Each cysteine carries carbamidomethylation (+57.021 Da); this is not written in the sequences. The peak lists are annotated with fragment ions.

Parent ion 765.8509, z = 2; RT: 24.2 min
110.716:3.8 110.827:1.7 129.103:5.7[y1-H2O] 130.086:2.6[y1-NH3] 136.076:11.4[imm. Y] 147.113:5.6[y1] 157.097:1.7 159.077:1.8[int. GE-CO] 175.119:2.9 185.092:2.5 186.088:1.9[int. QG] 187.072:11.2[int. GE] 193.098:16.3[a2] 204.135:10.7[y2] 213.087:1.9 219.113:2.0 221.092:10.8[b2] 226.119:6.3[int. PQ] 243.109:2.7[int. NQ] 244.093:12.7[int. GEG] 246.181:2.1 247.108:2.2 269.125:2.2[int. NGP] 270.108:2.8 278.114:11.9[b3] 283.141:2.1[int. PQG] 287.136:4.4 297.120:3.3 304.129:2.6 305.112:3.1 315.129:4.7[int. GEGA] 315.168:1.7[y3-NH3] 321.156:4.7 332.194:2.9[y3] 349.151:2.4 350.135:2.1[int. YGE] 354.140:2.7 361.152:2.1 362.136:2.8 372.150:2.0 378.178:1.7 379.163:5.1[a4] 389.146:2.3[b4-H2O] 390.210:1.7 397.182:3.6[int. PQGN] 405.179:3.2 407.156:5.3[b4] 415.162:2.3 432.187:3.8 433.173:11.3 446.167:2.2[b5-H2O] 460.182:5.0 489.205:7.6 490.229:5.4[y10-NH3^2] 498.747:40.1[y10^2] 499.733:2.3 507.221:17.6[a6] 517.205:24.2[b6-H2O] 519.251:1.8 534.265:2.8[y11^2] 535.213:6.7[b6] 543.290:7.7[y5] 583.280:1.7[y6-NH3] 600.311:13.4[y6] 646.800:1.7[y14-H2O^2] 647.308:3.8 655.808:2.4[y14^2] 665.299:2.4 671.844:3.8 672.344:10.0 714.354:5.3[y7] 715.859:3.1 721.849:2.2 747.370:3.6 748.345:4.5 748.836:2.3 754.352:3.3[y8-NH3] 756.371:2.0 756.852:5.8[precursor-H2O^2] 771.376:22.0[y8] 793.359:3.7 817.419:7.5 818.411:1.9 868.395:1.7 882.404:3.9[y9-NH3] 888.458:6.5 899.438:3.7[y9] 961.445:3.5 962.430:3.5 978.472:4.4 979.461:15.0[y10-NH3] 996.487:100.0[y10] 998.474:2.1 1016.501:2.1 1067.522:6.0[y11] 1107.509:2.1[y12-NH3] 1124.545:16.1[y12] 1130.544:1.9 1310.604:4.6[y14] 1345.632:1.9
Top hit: GYGEGAPQGNGPNQGK
Probability: 99%
Mods: none | Elemental formula: C63H95N21O24 | Monoisotopic mass: 1529.6859 Da | Backbone bonds with an ion: 13 of 15 | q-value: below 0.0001

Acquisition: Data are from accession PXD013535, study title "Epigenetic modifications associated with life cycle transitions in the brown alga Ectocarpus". Sample source (organism): Ectocarpus siliculosus. Sample conditions: strain: Ec32; material: histones from isolated nuclei; extract: acid-extracted histones, SDS-PAGE gel band, protease digest. The digestion used trypsin. Precursors were fragmented using HCD; instrument: Q Exactive HF-X.